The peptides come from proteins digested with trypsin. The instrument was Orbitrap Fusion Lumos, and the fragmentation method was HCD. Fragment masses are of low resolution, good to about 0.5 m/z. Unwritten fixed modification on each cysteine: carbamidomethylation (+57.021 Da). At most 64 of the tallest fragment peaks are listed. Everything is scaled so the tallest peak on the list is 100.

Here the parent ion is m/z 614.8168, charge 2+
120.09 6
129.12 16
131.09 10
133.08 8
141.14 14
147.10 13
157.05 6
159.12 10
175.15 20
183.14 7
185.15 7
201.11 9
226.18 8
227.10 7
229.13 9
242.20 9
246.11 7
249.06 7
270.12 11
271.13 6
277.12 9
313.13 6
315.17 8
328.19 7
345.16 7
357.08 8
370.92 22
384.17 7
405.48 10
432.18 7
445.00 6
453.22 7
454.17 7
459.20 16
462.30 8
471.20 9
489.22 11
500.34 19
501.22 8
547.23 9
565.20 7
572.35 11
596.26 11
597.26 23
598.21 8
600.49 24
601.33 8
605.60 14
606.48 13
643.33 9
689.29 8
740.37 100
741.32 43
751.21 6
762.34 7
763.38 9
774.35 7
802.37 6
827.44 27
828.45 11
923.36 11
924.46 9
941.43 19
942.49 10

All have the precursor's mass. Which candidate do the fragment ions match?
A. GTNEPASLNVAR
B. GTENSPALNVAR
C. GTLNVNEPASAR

B, which is GTENSPALNVAR.

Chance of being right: 0.99
Peak identities:
175.15	y(1)
246.11	y(2)
345.16	y(3)
459.20	y(4)
572.35	y(5)
643.33	y(6)
740.37	y(7)
370.92	y(7)++
827.44	y(8)
941.43	y(9)
159.12	b(2)
489.22	b(5)
157.05	y(1)-H2O
229.13	y(2)-NH3
328.19	y(3)-NH3
141.14	b(2)-H2O
270.12	b(3)-H2O
384.17	b(4)-H2O
471.20	b(5)-H2O
131.09	a(2)
741.32	y(7) isotope
828.45	y(8) isotope
942.49	y(9) isotope